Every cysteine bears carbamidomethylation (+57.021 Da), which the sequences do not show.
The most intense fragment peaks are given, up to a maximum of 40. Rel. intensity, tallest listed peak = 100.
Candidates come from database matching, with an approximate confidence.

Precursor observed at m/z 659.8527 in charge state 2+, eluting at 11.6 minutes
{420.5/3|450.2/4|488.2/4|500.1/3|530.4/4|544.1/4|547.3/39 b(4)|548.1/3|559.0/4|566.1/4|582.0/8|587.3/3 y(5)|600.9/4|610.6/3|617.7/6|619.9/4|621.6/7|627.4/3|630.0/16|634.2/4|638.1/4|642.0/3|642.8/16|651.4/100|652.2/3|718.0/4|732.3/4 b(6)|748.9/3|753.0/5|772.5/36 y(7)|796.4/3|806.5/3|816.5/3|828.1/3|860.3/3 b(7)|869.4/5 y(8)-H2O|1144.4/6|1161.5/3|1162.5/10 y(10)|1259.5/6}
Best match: RFQDANKNLGR - 99%
Molecular formula: C55H91N21O17
Mass error: +0.5 ppm
Matched intensity: 28%
Measured neutral mass: 1317.691 Da
Order not fixed by the main ion series: F2-D4, A5-N6, N8-R11

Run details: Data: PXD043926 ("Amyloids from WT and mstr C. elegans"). Derived from Caenorhabditis elegans. Recorded for this sample: strain: N2; genotype: wild type; material: whole worms; time: young adult; extract: amyloid enrichment (water-recovered, NaCl-precipitated insoluble fraction). The protease here was trypsin. These are HCD spectra acquired on Orbitrap Fusion Lumos. Low-resolution MS/MS; allow 0.5 m/z on fragment masses.